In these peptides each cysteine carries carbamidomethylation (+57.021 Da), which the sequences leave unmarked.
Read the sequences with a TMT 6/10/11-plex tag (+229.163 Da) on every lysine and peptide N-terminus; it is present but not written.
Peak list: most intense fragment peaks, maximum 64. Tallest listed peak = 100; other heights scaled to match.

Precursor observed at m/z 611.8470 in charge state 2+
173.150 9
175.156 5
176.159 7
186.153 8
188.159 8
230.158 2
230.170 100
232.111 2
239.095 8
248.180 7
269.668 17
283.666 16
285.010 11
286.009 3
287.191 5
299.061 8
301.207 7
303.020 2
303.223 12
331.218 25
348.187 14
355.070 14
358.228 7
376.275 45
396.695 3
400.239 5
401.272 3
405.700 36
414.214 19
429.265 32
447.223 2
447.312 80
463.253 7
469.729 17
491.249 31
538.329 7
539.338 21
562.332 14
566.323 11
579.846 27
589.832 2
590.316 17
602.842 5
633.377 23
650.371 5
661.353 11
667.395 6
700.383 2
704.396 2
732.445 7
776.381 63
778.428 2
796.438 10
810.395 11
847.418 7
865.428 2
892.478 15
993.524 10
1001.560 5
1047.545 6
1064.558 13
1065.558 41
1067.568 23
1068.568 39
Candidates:
  TCVADAK (0.99)
Chemical formula: C46[13C]8H93N11[15N]2O16S; Theoretical neutral mass: 1221.6793 Da; Intensity explained: 45%; From protein: Rho GTPase-activating protein 45 (ARHGAP45, Q92619); Measured neutral mass: 1221.679 Da
Assigned peaks:
whole tag: 230.170
a1: 303.223
b1: 331.218
y1: 376.275
y2: 447.312
a2: 463.253
b2: 491.249
b3: 590.316
precursor-H2O^2: 602.842
y4: 633.377
b4: 661.353
y5: 732.445
b5: 776.381
b6: 847.418
y6: 892.478

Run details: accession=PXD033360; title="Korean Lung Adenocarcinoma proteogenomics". The sample was taken from Homo sapiens. The protein sample was treated with trypsin for digestion. Instrument: Q Exactive (fragmentation by HCD).